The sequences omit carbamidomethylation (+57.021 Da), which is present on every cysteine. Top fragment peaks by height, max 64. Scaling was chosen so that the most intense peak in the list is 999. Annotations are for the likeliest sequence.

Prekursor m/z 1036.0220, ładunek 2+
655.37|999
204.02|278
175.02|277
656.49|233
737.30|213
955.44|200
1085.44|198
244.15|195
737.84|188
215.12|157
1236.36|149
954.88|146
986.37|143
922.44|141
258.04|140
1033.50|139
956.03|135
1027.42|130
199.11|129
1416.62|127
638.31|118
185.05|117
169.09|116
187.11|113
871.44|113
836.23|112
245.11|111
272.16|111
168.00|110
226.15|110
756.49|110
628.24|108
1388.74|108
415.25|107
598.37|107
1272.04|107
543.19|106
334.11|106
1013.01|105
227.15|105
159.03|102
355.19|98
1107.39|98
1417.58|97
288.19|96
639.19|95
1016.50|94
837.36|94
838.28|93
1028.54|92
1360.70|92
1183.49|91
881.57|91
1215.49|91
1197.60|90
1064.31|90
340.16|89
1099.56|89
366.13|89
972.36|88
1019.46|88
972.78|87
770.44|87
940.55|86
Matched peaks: 175.02 y1 +R, 655.37 y6, 770.44 y7 +D, 972.36 y9 +MA, 1085.44 y10 +L, 737.30 y13^2 +WSD, 227.15 b2 +IL, 355.19 b3 +Q, 598.37 b5 +QD, 871.44 b7 +WS, 986.37 b8 +D, 1099.56 b9 +L, 1416.62 b12 +MAD, 638.31 y6-NH3, 955.44 y9-NH3, 1183.49 y11-NH3, 199.11 a2, 159.03 Imm-W, 656.49 y6 isotope, 1417.58 b12 isotope
Top candidate: ILQQDWSDLMADPAGVRR
Conf.: almost certain
Lower-ranked matches: none
Molecular formula: C89H143N27O28S | Monoisotopic mass: 2070.0317 Da | Precursor error: -1.1 ppm | Bond coverage: 9 of 17 | Measured neutral mass: 2070.029 Da | Order not shown by the fragments: Q4-D5, W6-S7, M10-A11, P13-R17

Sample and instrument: Sample organism: Homo sapiens. Sample details: material: cervical cytology cells (ThinPrep liquid-based sample); method: Orbitrap Fusion, DDA. Protease used: trypsin. Fragment tolerance: 0.5 m/z.